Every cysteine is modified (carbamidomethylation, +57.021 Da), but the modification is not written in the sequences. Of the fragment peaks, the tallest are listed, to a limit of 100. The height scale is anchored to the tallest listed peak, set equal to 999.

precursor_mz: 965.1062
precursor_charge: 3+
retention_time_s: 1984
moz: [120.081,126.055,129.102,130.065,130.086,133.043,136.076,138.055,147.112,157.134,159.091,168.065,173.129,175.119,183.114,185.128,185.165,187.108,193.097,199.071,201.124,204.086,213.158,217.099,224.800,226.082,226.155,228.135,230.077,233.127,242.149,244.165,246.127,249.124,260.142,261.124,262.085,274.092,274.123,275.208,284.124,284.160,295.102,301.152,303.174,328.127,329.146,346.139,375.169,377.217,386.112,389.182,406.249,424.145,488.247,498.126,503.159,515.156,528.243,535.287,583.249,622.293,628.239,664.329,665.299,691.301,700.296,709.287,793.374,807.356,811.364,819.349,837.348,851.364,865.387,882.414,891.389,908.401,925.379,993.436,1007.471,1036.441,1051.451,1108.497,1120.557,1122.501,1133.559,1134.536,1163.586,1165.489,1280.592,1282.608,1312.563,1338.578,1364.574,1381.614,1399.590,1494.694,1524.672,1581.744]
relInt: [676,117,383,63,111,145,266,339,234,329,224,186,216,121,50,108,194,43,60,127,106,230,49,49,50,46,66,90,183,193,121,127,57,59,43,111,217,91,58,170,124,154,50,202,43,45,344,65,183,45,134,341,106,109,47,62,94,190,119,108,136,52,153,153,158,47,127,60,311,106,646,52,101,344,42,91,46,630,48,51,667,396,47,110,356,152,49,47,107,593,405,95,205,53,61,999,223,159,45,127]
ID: (+43.01)-ADVQAHGEGQEFSITCLVDEEEMKK
Est. probability: 0.70
Precursor neutral mass: 2892.297 Da
Peaks accounted for:
120.081 → immonium F
129.102 → y1-H2O
130.086 → y1-NH3
133.043 → immonium C(cam)
147.112 → y1
173.129 → internal SI-CO
183.114 → internal SI-H2O
185.165 → internal LV-CO
201.124 → internal SI
213.158 → internal LV
228.135 → internal VQ
230.077 → b2
246.127 → internal CL-CO
260.142 → internal MK
262.085 → internal TC
274.123 → internal CL
275.208 → y2
301.152 → a3
329.146 → b3
375.169 → internal ITC
406.249 → y3
503.159 → internal DEEE
528.243 → b5
535.287 → y4
583.249 → b11 2+
664.329 → y5
665.299 → b6
691.301 → b13-H2O 2+
700.296 → b13 2+
793.374 → y6
807.356 → b15 2+
851.364 → b8
891.389 → y7-NH3
1007.471 → y8
1036.441 → b10
1120.557 → y9
1165.489 → b11
1280.592 → y10
1312.563 → b12
1381.614 → y11
1399.590 → b13
1494.694 → y12
1581.744 → y13

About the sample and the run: Source organism: Homo sapiens. Recorded for this sample: material: serum; clinical group: HLA-conferred type 1 diabetes risk. The protease here was trypsin. Spectra from Q Exactive HF, fragmentation method HCD.